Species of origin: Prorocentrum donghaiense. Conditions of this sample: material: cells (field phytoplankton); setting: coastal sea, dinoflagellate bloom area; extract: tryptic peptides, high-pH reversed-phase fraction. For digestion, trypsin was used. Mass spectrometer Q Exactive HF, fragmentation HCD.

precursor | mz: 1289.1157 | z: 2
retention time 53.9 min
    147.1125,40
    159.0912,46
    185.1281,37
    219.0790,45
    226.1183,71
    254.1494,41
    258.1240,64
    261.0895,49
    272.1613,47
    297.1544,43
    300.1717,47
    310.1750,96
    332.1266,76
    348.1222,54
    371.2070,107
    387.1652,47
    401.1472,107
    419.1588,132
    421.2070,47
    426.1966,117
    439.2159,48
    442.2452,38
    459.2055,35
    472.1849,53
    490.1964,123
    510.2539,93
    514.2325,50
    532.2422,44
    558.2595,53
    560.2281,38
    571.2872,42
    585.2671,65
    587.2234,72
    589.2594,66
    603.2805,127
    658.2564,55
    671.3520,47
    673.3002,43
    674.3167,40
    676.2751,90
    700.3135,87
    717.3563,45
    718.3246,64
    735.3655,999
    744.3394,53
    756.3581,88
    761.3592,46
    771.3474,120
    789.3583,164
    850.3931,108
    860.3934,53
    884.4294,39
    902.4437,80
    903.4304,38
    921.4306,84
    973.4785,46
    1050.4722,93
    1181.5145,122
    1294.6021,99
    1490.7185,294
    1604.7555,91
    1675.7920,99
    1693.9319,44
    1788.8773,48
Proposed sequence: IASMEAWLANPVLMEADPQAEYK
Reliability: secure, 99%
Modifications: none
Chemical formula: C115H177N27O36S2
Bonds covered: 18 of 22
Protein match: Aconitase/3-isopropylmalate dehydratase large subunit alpha/beta/alpha domain-containing protein (PCOR1329_LOCUS37197, A0ABN9TAE3)
Measured neutral mass: 2576.217 Da
Stretches of unproven order: I1-A2, M4-E5, P11-V12, P18-Q19
Labelled peaks: 147.1125 y1 | 159.0912 imm(W) | 185.1281 b2 | 219.0790 internal-SM | 226.1183 internal-PQ | 254.1494 b3-H2O | 258.1240 internal-AW | 261.0895 internal-ME | 272.1613 b3 | 297.1544 internal-PQA | 300.1717 internal-WL | 310.1750 y2 | 332.1266 internal-MEA | 348.1222 internal-SME | 371.2070 internal-AWL | 387.1652 internal-EAW | 419.1588 internal-ASME | 421.2070 y3-H2O | 426.1966 internal-PQAE | 439.2159 y3 | 442.2452 internal-AWLA | 510.2539 y4 | 514.2325 b5-H2O | 532.2422 b5 | 585.2671 b6-H2O | 589.2594 internal-PQAEY | 603.2805 b6 | 717.3563 y6-H2O | 735.3655 y6 | 761.3592 a7 | 771.3474 b7-H2O | 789.3583 b7 | 850.3931 y7 | 884.4294 b8-H2O | 902.4437 b8 | 921.4306 y8 | 973.4785 b9 | 1050.4722 y9 | 1181.5145 y10 | 1294.6021 y11 | 1490.7185 y13 | 1604.7555 y14 | 1675.7920 y15 | 1788.8773 y16